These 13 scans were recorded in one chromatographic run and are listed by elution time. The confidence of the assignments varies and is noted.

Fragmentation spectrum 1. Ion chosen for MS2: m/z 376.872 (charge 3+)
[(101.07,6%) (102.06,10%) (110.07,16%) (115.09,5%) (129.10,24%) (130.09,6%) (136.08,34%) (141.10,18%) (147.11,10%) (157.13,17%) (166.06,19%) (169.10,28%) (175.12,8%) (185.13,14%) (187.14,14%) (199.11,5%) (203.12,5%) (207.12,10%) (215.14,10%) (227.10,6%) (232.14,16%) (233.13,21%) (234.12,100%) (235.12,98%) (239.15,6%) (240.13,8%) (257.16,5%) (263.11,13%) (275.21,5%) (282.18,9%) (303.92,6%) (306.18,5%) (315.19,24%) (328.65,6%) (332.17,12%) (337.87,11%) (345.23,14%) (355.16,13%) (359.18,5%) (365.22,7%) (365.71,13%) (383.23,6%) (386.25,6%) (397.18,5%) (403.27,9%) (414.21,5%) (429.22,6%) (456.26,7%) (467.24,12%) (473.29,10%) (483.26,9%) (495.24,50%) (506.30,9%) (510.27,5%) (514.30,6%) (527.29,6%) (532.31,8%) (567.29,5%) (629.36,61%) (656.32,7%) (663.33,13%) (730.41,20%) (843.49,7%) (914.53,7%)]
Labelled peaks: 175.12 is y1+ +R; 232.14 is y2+ +G; 345.23 is y3+ +L; 473.29 is y4+ +Q; 414.21 is b3+ +QRE; 527.29 is b4+ +L; 456.26 is y4-NH3+; 397.18 is b3-NH3+; 510.27 is b4-NH3+; 101.07 is a1+; 102.06 is E immonium
Candidate: QRELEQLGR
Conf.: high, 90%
Modifications: none | Calculated monoisotopic mass: 1127.6047 Da | From protein: Plectin (Plec, Q9QXS1) | Species: Mus musculus
Likely co-fragmented peptide: PHPYPALTPEQKK (4+, m/z 377.21): 147.11 is y1+; 235.12 is b2+; 275.21 is y2+; 403.27 is y3+; 495.24 is b4+; 532.31 is y4+; 629.36 is y5+; 663.33 is b6+; 730.41 is y6+; 843.49 is y7+; 914.53 is y8+

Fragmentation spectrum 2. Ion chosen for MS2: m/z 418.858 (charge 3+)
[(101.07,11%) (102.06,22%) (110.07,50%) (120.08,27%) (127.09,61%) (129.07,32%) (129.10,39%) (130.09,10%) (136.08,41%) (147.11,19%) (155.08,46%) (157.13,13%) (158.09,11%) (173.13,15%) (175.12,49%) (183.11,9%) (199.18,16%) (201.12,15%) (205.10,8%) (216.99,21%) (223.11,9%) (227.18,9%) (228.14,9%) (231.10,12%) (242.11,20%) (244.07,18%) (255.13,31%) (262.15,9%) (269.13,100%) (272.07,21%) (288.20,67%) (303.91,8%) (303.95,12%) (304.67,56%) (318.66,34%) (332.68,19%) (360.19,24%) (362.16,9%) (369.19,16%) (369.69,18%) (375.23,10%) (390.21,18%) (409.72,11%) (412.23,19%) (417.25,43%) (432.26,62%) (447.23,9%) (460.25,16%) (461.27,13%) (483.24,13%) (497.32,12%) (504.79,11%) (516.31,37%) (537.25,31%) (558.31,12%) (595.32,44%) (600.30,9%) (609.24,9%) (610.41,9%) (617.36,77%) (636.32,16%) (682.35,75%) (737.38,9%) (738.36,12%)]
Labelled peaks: 175.12 is y1+ +R; 390.21 is y3+ +SQ; 537.25 is y4+ +M(+15.99); 269.13 is y4++; 636.32 is y5+ +V; 318.66 is y5++; 129.07 is b2+ +GA; 158.09 is y1-NH3+; 101.07 is a2+
Candidate: GASC(+57.02)SVGVM(+15.99)SQR
Conf.: high, 90%
Modifications: carbamidomethylation on C4 and oxidation on M9 | Calculated monoisotopic mass: 1253.5493 Da | From protein: Cell division cycle protein 23 homolog (Cdc23, Q8BXQ5) | Species: Mus musculus

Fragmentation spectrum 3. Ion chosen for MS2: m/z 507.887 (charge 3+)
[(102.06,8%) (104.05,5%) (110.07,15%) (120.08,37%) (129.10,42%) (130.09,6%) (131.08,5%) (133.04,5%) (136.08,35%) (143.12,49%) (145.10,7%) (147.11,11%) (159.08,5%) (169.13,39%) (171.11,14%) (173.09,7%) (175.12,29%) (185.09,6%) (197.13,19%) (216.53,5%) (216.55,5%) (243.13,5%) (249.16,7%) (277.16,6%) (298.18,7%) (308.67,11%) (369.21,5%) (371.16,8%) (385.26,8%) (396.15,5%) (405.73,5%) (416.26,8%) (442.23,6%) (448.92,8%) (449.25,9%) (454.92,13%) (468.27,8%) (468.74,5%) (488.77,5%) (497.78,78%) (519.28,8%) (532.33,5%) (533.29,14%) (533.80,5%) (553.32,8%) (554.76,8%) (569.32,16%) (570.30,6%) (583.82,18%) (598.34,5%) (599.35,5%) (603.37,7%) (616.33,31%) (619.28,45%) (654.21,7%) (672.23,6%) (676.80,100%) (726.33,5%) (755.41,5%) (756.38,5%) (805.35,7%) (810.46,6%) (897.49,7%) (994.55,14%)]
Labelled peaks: 147.11 is y1+ +K; 519.28 is y5+; 616.33 is y6+ +P; 308.67 is y6++; 672.23 is b5+; 129.10 is y1-H2O+; 130.09 is y1-NH3+; 654.21 is b5-H2O+; 102.06 is a1+; 104.05 is M immonium; 110.07 is H immonium; 120.08 is F immonium; 133.04 is C(cam) immonium
Candidate: ENHMC(+57.02)FSPGSEVK
Conf.: high, 90%
Modifications: carbamidomethylation on C5 | Calculated monoisotopic mass: 1520.6388 Da | From protein: Galectin-2 (Lgals2, Q9CQW5) | Species: Mus musculus
Likely co-fragmented peptide: ASPVTAPSSGLHAAVR (3+, m/z 507.61): 159.08 is b2+; 175.12 is y1+; 416.26 is y4+; 553.32 is y5+; 810.46 is y8+; 897.49 is y9+; 994.55 is y10+

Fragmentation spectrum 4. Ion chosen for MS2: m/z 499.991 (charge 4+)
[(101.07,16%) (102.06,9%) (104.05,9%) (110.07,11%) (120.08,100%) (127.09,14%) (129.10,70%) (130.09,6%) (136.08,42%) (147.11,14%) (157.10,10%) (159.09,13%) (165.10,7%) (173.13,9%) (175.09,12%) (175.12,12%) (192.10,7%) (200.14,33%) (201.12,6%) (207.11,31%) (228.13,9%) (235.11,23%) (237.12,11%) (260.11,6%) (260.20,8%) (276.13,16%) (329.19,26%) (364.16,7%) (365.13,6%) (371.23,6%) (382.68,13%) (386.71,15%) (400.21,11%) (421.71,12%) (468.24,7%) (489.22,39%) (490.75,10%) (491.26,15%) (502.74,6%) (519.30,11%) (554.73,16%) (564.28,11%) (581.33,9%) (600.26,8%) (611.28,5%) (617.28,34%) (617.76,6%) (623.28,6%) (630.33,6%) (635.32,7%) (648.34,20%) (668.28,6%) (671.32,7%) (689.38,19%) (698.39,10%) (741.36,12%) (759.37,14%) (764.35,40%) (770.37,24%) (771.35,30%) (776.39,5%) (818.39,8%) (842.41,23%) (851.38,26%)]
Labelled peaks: 147.11 is y1+ +K; 260.20 is y2+ +L; 519.30 is y4+ +MQ; 648.34 is y5+ +E; 776.39 is y6+ +Q; 554.73 is b9++; 611.28 is b10++ +L; 129.10 is y1-H2O+; 130.09 is y1-NH3+; 371.23 is y3-NH3+; 630.33 is y5-H2O+; 759.37 is y6-NH3+; 175.09 is a2+; 101.07 is Q immonium; 102.06 is E immonium; 104.05 is M immonium
Candidate: AMKDEEKM(+15.99)ELQEMQLK
Conf.: low, 60%
Other contenders: AM(+15.99)KDEEKMELQEMQLK [very low, 25%]
The site of the modification is ambiguous.
From protein: Tropomyosin beta chain (Tpm2, P58774) | Species: Mus musculus

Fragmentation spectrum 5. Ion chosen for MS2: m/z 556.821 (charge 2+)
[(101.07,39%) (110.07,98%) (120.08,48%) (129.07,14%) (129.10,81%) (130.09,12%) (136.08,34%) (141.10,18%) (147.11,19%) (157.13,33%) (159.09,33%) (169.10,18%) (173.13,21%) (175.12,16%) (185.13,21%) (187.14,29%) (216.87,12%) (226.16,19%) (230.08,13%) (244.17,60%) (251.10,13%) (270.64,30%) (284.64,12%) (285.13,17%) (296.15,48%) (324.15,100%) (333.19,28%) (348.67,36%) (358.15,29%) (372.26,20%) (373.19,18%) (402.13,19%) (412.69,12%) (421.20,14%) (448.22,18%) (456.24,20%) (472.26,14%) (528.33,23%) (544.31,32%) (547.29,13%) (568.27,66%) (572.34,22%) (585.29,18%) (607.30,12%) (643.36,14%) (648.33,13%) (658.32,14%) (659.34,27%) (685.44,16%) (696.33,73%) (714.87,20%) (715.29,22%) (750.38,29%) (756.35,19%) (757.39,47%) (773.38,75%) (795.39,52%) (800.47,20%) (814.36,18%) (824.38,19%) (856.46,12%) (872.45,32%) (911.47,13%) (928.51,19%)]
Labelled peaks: 147.11 is y1+ +K; 244.17 is y2+ +P; 572.34 is y5+ +SQL; 928.51 is y8+ +NEL; 185.13 is b2+ +LA; 129.10 is y1-H2O+; 130.09 is y1-NH3+; 226.16 is y2-H2O+; 157.13 is a2+; 101.07 is Q immonium
Candidate: LANELSQLPK
Conf.: high, 90%
Modifications: none | Calculated monoisotopic mass: 1111.6237 Da | From protein: Polypeptide N-acetylgalactosaminyltransferase 12 (Galnt12, Q8BGT9) | Species: Mus musculus
Likely co-fragmented peptide: HWPFQVVNDGDKPK (3+, m/z 556.28): 324.15 is b2+; 372.26 is y3+; 421.20 is b3+; 544.31 is y5+; 568.27 is b4+; 659.34 is y6+; 696.33 is b5+; 773.38 is y7+; 795.39 is b6+; 872.45 is y8+

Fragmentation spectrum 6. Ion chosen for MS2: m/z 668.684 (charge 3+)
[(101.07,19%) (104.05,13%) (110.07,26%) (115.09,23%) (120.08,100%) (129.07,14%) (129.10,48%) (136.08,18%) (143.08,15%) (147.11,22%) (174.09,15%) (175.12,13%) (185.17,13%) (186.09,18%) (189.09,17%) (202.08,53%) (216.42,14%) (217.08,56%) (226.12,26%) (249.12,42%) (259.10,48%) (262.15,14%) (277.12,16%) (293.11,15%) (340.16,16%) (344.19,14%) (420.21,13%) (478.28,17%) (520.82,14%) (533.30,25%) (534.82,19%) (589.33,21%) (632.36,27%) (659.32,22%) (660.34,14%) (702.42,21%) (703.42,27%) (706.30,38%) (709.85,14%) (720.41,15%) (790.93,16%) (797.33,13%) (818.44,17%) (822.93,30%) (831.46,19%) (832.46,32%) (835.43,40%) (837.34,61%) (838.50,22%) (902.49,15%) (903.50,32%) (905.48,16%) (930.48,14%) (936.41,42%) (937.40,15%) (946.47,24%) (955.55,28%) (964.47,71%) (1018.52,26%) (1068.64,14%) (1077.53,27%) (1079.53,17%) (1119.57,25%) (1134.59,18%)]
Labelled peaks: 147.11 is y1+ +K; 706.30 is y6+; 837.34 is y7+ +M; 936.41 is y8+ +V; 955.55 is b8+; 478.28 is b8++; 1068.64 is b9+ +L; 534.82 is b9++; 129.10 is y1-H2O+; 101.07 is Q immonium; 104.05 is M immonium
Candidate: IKKLEDDILVMDDQNSK
Conf.: high, 90%
Modifications: none | Calculated monoisotopic mass: 2003.0245 Da | From protein: Myosin-11 (Myh11, O08638) | Species: Mus musculus

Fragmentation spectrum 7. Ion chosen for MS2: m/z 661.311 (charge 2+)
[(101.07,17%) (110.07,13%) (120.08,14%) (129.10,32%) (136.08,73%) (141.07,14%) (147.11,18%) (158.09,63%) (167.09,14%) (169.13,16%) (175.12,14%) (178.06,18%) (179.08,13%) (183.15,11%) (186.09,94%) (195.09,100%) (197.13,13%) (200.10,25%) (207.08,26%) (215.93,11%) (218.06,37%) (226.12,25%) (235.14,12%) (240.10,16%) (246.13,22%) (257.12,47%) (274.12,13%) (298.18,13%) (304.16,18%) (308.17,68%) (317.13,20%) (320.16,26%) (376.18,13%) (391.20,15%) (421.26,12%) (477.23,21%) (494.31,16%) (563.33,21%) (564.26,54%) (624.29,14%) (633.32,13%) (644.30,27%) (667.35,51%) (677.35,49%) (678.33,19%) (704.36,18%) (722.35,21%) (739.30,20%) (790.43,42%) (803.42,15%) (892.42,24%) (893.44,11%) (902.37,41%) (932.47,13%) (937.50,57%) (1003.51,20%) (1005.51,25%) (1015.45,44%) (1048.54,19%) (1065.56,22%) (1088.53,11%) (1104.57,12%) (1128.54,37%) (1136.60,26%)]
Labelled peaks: 147.11 is y1+ +K; 892.42 is y9+; 1005.51 is y10+ +L; 1104.57 is y11+ +V; 218.06 is b2+ +GC(+57.02); 317.13 is b3+ +V; 129.10 is y1-H2O+; 624.29 is y12-NH3++
Candidate: GC(+57.02)VLDVC(+57.02)LGGGSK
Conf.: high, 90%
Modifications: carbamidomethylation on C2 and carbamidomethylation on C7 | Calculated monoisotopic mass: 1320.6166 Da | From protein: Mucin-2 (Fcgbp, E9Q9C6) | Species: Mus musculus
Likely co-fragmented peptide: NAAQFLLSTNDK (2+, m/z 661.34): 186.09 is b2+; 257.12 is b3+; 376.18 is y3+; 477.23 is y4+; 564.26 is y5+; 677.35 is y6+; 790.43 is y7+; 937.50 is y8+; 1065.56 is y9+; 1136.60 is y10+

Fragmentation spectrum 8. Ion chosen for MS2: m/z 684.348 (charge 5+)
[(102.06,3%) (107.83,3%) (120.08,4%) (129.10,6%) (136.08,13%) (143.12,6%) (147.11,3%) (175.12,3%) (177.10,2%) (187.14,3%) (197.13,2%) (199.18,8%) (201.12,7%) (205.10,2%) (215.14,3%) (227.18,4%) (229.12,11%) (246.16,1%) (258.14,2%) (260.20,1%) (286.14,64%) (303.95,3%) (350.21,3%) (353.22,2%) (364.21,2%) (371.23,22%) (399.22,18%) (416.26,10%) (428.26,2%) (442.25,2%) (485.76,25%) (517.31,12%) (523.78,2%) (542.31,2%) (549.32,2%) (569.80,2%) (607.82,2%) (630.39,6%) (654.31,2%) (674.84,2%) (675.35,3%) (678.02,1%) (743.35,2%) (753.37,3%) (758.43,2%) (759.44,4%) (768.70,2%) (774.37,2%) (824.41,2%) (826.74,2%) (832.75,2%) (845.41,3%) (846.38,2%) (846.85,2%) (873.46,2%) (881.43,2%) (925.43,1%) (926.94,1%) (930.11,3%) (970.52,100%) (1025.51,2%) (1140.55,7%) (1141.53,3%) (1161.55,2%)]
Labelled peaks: 175.12 is y1+ +R; 246.16 is y2+ +A; 416.26 is y4+ +GL; 517.31 is y5+ +T; 630.39 is y6+ +L; 759.44 is y7+ +E; 774.37 is y20+++; 364.21 is b7++; 442.25 is b9++ +GV; 549.32 is b11++ +TL; 832.75 is b23+++; 930.11 is b25+++ +YE; 102.06 is E immonium; 120.08 is F immonium; 136.08 is Y immonium
Candidate: AKKDNVAGVTLPVFEHYHEGTDSYELTGLAR
Conf.: high, 90%
Modifications: none | Calculated monoisotopic mass: 3416.7001 Da | From protein: V-type proton ATPase subunit D (Atp6v1d, P57746) | Species: Mus musculus

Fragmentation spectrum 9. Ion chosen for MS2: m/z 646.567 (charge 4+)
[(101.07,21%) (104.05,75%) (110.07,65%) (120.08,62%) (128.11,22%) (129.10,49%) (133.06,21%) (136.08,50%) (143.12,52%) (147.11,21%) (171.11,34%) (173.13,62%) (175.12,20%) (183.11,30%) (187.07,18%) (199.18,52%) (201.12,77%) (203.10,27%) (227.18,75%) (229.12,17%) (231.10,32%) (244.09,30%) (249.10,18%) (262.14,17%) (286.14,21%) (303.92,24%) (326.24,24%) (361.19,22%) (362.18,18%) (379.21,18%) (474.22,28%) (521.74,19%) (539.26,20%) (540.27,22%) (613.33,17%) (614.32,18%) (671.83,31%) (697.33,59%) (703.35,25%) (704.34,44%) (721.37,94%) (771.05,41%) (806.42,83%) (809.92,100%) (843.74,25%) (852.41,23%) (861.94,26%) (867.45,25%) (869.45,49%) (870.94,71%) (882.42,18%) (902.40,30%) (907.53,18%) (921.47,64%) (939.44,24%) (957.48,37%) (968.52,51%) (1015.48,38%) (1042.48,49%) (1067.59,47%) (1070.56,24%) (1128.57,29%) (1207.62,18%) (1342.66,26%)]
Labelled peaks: 175.12 is y1+ +R; 539.26 is y4+ +YNS; 697.33 is y6+ +SA; 957.48 is y8+ +FI; 1070.56 is y9+ +L; 1207.62 is y10+ +H; 809.92 is y14++; 249.10 is b2+ +(-17.03)-QH; 362.18 is b3+ +I; 704.34 is b6+ +LND; 101.07 is Q immonium; 104.05 is M immonium; 110.07 is H immonium; 120.08 is F immonium; 136.08 is Y immonium
Candidate: (-17.03)-QHILNDM(+15.99)NPSNLHLFISAYNSR
Conf.: high, 90%
Modifications: cyclisation to pyroglutamate on the N-terminus and oxidation on M7 | Calculated monoisotopic mass: 2582.2336 Da | From protein: Protein NDRG1 (Ndrg1, Q62433) | Species: Mus musculus
Likely co-fragmented peptide: ILVVNAAYFVGK (2+, m/z 647.38): 147.11 is y1+; 227.18 is b2+; 326.24 is b3+; 869.45 is y8+; 968.52 is y9+; 1067.59 is y10+

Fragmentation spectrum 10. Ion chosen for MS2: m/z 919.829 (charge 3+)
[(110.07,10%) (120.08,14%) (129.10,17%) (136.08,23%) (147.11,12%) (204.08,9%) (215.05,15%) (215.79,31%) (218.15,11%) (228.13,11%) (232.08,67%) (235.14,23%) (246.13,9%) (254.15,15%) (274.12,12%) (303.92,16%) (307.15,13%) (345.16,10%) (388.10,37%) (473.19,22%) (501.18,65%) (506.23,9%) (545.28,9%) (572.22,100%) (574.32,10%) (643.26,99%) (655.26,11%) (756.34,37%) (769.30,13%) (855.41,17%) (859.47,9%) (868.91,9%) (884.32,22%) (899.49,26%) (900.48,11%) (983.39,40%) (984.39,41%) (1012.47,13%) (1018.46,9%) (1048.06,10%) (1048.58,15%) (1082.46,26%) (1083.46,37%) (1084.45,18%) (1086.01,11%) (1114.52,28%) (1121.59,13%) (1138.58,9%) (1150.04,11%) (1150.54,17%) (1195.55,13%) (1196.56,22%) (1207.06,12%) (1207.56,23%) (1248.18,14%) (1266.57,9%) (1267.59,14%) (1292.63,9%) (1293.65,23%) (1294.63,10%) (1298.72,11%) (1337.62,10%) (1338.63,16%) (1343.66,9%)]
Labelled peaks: 147.11 is y1+ +K; 1298.72 is y12+; 859.47 is y16++; 1048.06 is y19++ +TLY; 1121.59 is y20++ +F; 1248.18 is y23++ +GPV; 129.10 is y1-H2O+; 235.14 is a2+; 110.07 is H immonium; 120.08 is F immonium; 136.08 is Y immonium
Candidate: VYGPVFTLYFGSKPTVVVHGYEAVK
Conf.: high, 90%
Modifications: none | Calculated monoisotopic mass: 2756.4578 Da | From protein: Cytochrome P450 2C55 (Cyp2c55, Q9D816) | Species: Mus musculus

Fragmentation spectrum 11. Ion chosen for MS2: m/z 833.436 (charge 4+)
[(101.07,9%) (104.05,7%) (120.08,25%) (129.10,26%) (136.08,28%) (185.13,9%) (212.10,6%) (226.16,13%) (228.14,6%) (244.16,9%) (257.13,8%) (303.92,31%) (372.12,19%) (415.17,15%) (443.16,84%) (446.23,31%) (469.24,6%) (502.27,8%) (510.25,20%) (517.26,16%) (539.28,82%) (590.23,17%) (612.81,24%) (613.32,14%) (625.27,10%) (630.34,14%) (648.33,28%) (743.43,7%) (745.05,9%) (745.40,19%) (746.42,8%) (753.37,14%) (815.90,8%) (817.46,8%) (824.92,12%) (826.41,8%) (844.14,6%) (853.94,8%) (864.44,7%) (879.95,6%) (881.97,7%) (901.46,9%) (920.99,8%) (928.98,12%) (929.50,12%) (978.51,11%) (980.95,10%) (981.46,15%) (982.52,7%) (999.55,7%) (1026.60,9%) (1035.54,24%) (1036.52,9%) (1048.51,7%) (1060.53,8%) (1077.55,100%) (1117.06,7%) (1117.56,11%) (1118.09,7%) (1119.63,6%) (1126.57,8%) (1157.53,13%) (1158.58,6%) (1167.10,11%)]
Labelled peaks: 446.23 is y4+; 517.26 is y5+ +A; 743.43 is y7+ +IL; 999.55 is y9+ +QQ; 630.34 is b6+; 928.98 is b18++; 978.51 is b19++ +V; 1035.54 is b20++ +N; 1117.06 is b21++ +Y; 745.05 is b21+++; 982.52 is y9-NH3+; 613.32 is b6-NH3+; 101.07 is Q immonium; 120.08 is F immonium; 136.08 is Y immonium; 1117.56 is b21++ 13C
Candidate: TLAKDTFAATASQLHSNVVNYVQQILAPKDS
Conf.: high, 90%
Modifications: none | Calculated monoisotopic mass: 3329.7256 Da | From protein: Aminopeptidase B (Rnpep, Q8VCT3) | Species: Mus musculus

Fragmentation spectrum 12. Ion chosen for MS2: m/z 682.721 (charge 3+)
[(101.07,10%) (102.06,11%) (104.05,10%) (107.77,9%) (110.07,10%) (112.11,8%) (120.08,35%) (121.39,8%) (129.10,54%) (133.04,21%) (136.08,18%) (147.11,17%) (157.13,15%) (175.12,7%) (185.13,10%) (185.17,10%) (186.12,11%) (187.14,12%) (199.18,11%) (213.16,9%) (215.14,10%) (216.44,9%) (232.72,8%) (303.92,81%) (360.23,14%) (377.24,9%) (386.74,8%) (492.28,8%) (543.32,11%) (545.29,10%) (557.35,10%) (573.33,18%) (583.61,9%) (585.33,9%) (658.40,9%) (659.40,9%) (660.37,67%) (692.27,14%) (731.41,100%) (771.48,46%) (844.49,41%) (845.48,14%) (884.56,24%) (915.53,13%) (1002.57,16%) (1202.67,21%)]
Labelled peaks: 147.11 is y1+ +K; 360.23 is y3+ +NV; 573.33 is y5+ +NV; 660.37 is y6+ +S; 731.41 is y7+ +A; 844.49 is y8+ +L; 915.53 is y9+ +A; 1002.57 is y10+ +S; 557.35 is b5+; 658.40 is b6+ +T; 771.48 is b7+ +L; 884.56 is b8+ +L; 1202.67 is b11+ +C(+57.02)SA; 129.10 is y1-H2O+; 377.24 is b7-H2O++; 157.13 is AL-CO internal; 185.13 is AL internal; 187.14 is LT-CO internal; 215.14 is LT internal; 104.05 is M immonium; 133.04 is C(cam) immonium
Candidate: KMALLTLLC(+57.02)SALASNVNVK
Conf.: very high, 99%
Modifications: carbamidomethylation on C9 | Calculated monoisotopic mass: 2045.1377 Da | From protein: Telomerase protein component 1 (Tep1, P97499) | Species: Mus musculus

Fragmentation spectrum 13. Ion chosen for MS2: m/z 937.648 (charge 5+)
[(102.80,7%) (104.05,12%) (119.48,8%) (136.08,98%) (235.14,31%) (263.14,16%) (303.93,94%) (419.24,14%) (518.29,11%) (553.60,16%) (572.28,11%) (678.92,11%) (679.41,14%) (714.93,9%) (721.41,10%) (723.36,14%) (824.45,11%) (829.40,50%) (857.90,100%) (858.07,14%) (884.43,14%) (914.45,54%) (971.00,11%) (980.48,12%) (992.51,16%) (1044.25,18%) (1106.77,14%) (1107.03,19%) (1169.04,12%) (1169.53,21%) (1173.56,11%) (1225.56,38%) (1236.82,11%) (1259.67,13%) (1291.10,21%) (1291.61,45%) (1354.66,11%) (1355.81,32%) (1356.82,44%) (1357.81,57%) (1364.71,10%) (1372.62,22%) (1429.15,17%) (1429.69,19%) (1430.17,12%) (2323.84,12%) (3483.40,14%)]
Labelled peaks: 721.41 is y6+; 1259.67 is y10+; 723.36 is y12++ +GE; 829.40 is y14++ +PD; 857.90 is y15++ +G; 572.28 is y15+++; 914.45 is y16++ +I; 971.00 is y17++ +L; 263.14 is b2+ +VY; 1169.04 is b20++; 1225.56 is b21++ +I; 1291.10 is b22++ +M; 1372.62 is b23++ +Y; 1429.15 is b24++ +L; 235.14 is a2+; 104.05 is M immonium; 136.08 is Y immonium
Candidate: VYYSPGPKDEDEDYIVDHTIIMYLIGPDGEFLDYFGQNKK
Conf.: high, 90%
Modifications: none | Calculated monoisotopic mass: 4683.2043 Da | From protein: Protein SCO1 homolog, mitochondrial (Sco1, Q5SUC9) | Species: Mus musculus

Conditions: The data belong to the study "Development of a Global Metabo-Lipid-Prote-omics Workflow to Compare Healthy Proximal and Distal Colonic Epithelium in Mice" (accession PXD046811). The specimen is from Mus musculus. Sample details: genotype: wild type; health: healthy. The proteins were cleaved with trypsin. Recorded with HCD fragmentation (instrument: Q Exactive HF-X).